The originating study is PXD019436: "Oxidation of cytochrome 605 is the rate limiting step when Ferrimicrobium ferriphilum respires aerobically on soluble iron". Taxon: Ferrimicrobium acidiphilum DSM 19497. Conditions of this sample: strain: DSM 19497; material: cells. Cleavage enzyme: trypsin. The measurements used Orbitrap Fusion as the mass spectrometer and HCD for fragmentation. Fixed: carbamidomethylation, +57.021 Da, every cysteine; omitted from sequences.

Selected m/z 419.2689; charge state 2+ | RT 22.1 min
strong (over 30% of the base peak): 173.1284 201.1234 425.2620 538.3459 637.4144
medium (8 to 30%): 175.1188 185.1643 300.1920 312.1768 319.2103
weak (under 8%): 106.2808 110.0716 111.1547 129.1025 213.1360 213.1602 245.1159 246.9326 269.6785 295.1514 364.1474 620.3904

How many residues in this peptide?
The peptide has 7 residues.

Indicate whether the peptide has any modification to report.
No modifications to list.

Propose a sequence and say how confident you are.
SIVLIHR
Probability correct: 99%

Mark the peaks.
H immonium (110.0716), a(2) (173.1284), y(1) (175.1188), internal IV-CO (185.1643), b(2) (201.1234), internal IV (213.1602), y(4)++ (269.6785), y(2)-NH3 (295.1514), b(3) (300.1920), y(2) (312.1768), y(5)++ (319.2103), y(3) (425.2620), y(4) (538.3459), y(5)-NH3 (620.3904), y(5) (637.4144)

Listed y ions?
y1, y2, y3, y4 and y5.

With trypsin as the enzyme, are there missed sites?
No missed cleavages.

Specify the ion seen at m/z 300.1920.
Peak m/z 300.1920 -> b(3): the first 3 residues (SIV), charge 1+.